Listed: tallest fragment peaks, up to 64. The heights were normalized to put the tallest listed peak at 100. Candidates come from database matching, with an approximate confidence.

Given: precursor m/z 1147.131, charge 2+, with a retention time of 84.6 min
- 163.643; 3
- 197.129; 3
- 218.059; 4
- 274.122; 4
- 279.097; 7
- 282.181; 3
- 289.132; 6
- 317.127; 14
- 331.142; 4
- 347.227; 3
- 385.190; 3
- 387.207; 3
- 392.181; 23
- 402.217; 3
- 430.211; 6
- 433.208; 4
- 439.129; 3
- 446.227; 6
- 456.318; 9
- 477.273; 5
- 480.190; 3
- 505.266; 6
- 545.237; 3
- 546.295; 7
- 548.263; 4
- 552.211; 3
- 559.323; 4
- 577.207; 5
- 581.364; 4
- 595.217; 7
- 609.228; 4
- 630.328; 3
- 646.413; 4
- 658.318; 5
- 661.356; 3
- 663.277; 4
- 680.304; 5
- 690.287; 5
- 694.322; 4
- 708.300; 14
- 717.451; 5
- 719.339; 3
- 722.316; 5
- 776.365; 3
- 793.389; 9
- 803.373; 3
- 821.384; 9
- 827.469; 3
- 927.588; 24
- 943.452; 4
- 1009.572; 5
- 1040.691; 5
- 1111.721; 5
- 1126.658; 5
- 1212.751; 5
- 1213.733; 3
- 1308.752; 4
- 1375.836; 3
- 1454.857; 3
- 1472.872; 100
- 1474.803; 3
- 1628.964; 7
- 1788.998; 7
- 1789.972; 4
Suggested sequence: YDLIC[Carbamidomethyl]GVPYTALPIATVVSIK (secure, 99%)
Modified residues: carbamidomethylation on C5
Formula: C107H173N23O30S
Monoisotopic mass: 2292.2439 Da
Share of listed intensity explained: 67%
Bond coverage: 13 of 20
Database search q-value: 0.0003
Protein: Uridine 5'-monophosphate synthase (PSYICH_LOCUS11791, A0A9P0GGE8)
Position in protein: 64-84
Measured neutral mass: 2292.247 Da
Fragment assignments:
347.23 y3
646.41 y6
717.45 y7
927.59 y9
1111.72 y11
1212.75 y12
1375.84 y13
1472.87 y14
1628.96 y16
1789.00 y17
279.10 b2
392.18 b3
505.27 b4
722.32 b6
821.38 b7
1454.86 y14-H2O
803.37 b7-H2O
477.27 a4
694.32 a6
793.39 a7
197.13 int(VP)
218.06 int(C[Carbamidomethyl]G)
274.12 int(IC[Carbamidomethyl])
282.18 int(ALP)
317.13 int(C[Carbamidomethyl]GV)
331.14 int(IC[Carbamidomethyl]G)
387.21 int(LIC[Carbamidomethyl])
430.21 int(IC[Carbamidomethyl]GV)
433.21 int(PYTA)
546.30 int(PYTAL)
581.36 int(PIATVV)

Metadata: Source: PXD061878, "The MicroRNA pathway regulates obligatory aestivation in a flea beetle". Species of origin: Psylliodes chrysocephalus. Conditions of this sample: material: whole body, adult females (pool of 4). Protease for the digest: trypsin. Spectra were acquired by HCD fragmentation; the instrument was Q Exactive.